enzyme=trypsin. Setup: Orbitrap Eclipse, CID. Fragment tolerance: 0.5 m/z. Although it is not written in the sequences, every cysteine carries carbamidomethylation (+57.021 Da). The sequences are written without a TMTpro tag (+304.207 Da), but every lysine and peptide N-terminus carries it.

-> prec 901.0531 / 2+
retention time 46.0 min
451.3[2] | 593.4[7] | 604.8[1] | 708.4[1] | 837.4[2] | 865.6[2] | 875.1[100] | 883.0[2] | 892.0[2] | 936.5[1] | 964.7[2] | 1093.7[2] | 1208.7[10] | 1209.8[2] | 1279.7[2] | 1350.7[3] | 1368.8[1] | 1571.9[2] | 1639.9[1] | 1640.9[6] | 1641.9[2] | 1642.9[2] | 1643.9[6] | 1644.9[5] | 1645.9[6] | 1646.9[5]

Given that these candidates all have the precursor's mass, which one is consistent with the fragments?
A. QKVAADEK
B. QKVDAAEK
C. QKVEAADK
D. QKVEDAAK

QKVEDAAK, listed as D. Matching b and y ions: 7 for A, 7 for B, 9 for C and 13 for D.

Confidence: secure, 99%
Peak annotations: 1208.7 [b5], 593.4 [y3], 865.6 [b2], 837.4 [y5], 1093.7 [b4], 1209.8 [b5 isotope], 1279.7 [b6], 964.7 [b3], 451.3 [y1], 708.4 [y4]